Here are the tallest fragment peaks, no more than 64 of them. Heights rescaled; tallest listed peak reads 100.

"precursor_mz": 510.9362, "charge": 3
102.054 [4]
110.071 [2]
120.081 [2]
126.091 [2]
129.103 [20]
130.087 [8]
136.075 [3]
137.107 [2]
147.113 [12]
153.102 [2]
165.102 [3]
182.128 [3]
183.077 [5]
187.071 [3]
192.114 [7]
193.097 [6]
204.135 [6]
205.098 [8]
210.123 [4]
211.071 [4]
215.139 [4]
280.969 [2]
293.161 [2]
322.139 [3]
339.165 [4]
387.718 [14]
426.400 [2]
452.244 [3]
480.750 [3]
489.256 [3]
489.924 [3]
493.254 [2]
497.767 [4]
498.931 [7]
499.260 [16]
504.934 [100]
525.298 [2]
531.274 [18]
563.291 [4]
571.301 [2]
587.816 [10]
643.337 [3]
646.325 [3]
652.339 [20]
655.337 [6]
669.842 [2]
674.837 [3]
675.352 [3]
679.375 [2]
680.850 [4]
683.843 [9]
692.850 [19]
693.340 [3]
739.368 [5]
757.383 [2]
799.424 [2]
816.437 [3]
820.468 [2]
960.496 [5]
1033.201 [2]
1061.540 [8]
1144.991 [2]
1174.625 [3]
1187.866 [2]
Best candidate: (ac)-KGEITGEVRMPSGK, about even, 50%; (ac)-KGELTGEVRMPSGK, about even, 50%
Measured neutral mass: 1529.787 Da
Annotation for the first candidate: [(102.054, "imm(E)"), (129.103, "y1-H2O"), (130.087, "y1-NH3"), (147.113, "y1"), (187.071, "internal GE"), (204.135, "y2"), (210.123, "b2-H2O"), (215.139, "internal IT"), (339.165, "b3-H2O"), (387.718, "y7++"), (452.244, "y8++"), (480.750, "y9++"), (497.767, "b9-H2O++"), (504.934, "precursor-H2O+++"), (531.274, "y10++"), (563.291, "b10-H2O++"), (571.301, "b5"), (587.816, "y11++"), (643.337, "y12-H2O++"), (652.339, "y12++"), (655.337, "b12-H2O++"), (675.352, "y6"), (680.850, "y13++"), (683.843, "b13-H2O++"), (692.850, "b13++"), (739.368, "b7-H2O"), (757.383, "b7"), (960.496, "y9"), (1061.540, "y10"), (1174.625, "y11")]

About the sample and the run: Taxon: Homo sapiens. Proteins were proteolysed with trypsin. Dissociation method: HCD.